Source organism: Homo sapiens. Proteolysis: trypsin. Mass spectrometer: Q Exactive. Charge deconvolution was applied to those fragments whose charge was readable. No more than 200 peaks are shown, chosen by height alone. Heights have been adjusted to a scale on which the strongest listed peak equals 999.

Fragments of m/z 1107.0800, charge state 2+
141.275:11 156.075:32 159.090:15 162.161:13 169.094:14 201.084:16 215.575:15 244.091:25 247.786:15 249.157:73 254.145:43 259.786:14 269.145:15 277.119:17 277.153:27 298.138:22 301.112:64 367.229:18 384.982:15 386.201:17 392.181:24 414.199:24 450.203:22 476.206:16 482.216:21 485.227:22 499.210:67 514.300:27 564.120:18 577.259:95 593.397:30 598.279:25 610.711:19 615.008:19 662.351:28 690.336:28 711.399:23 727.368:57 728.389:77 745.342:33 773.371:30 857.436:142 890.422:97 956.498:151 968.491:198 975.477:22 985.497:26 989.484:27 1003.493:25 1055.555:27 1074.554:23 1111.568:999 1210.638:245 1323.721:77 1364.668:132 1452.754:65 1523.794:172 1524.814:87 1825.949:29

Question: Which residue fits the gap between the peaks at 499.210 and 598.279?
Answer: Observed difference: 99.069. Matching residue: valine (V). Residue mass: 99.068.

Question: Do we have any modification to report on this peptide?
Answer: None to report.

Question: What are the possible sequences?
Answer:
1. YIDQGIAELVPGVLFVDEVH 99%

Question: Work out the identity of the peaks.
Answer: 156.075 [y1], 499.210 [y4], 598.279 [y5], 745.342 [y6], 1111.568 [y10], 1210.638 [y11], 1323.721 [y12], 662.351 [y12++], 1452.754 [y13], 1523.794 [y14], 277.153 [b2], 392.181 [b3], 577.259 [b5], 690.336 [b6], 890.422 [b8], 1003.493 [b9], 985.497 [b9-H2O], 249.157 [a2], 201.084 [int. AE], 244.091 [int. DQ], 301.112 [int. DQG], 367.229 [int. LVPG], 514.300 [int. PGVLF]

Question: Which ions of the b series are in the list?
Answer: b2, b3, b5, b6, b8 and b9.

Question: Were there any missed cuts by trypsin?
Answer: Missed sites: 0.